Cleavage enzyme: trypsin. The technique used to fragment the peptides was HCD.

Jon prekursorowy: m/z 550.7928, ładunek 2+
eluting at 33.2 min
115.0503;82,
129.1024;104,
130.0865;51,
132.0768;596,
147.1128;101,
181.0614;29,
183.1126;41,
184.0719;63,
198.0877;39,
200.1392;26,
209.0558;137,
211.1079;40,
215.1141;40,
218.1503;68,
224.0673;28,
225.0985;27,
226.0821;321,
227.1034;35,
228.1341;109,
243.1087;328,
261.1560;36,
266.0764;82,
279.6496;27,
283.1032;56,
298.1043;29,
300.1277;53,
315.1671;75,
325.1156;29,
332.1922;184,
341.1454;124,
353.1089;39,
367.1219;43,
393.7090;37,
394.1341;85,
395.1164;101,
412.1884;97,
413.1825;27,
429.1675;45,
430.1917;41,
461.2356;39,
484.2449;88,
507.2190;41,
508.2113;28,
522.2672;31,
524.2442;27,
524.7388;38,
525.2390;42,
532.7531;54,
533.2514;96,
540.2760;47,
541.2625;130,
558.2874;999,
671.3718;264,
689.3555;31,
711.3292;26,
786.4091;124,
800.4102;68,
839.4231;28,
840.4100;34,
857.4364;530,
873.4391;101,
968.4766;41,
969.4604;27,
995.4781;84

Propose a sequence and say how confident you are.
LNSPNSNINK (confidence 0.90)

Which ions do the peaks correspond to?
* 147.1128 = y1
* 261.1560 = y2
* 689.3555 = y6
* 786.4091 = y7
* 393.7090 = y7++
* 873.4391 = y8
* 228.1341 = b2
* 315.1671 = b3
* 840.4100 = b8
* 129.1024 = y1-H2O
* 130.0865 = y1-NH3
* 558.2874 = y5-NH3
* 279.6496 = y5-NH3++
* 211.1079 = b2-NH3
* 200.1392 = a2
Probably mixed in: NQGELPENAK (2+), giving y2 218.1503, b2 243.1087, b3 300.1277, y3 332.1922, y4 461.2356, y6 671.3718, y7 800.4102, y8 857.4364